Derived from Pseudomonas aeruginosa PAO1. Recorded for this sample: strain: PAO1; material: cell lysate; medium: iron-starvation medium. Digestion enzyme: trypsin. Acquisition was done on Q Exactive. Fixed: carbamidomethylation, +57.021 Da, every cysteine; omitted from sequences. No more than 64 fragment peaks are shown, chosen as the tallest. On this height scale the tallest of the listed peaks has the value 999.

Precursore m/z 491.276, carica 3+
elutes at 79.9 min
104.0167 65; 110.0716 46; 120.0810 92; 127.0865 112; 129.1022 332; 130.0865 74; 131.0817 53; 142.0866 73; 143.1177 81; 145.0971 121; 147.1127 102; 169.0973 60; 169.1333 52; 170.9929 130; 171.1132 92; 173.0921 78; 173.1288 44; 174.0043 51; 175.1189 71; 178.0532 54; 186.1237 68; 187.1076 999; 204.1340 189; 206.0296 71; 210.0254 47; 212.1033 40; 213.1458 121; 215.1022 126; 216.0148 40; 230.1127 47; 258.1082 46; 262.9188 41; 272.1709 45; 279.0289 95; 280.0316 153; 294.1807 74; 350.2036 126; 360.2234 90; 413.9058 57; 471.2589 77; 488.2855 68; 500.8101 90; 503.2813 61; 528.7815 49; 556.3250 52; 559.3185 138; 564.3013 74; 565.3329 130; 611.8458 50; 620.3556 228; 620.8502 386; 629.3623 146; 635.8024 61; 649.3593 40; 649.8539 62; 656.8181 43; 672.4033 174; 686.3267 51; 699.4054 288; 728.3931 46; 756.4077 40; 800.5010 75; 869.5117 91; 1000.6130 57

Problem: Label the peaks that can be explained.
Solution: 147.1127: y1; 204.1340: y2; 360.2234: y4; 488.2855: y5; 559.3185: y6; 672.4033: y7; 800.5010: y8; 1000.6130: y10; 500.8101: y10^2; 565.3329: y11^2; 629.3623: y12^2; 215.1022: b2; 129.1022: y1-18; 130.0865: y1-17; 186.1237: y2-18; 471.2589: y5-17; 556.3250: y11-18^2; 620.3556: y12-18^2; 620.8502: y12-17^2; 187.1076: a2; 230.1127: int QE-28; 258.1082: int QE

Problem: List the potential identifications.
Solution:
1. DVQESLKLAQGVGK: 0.99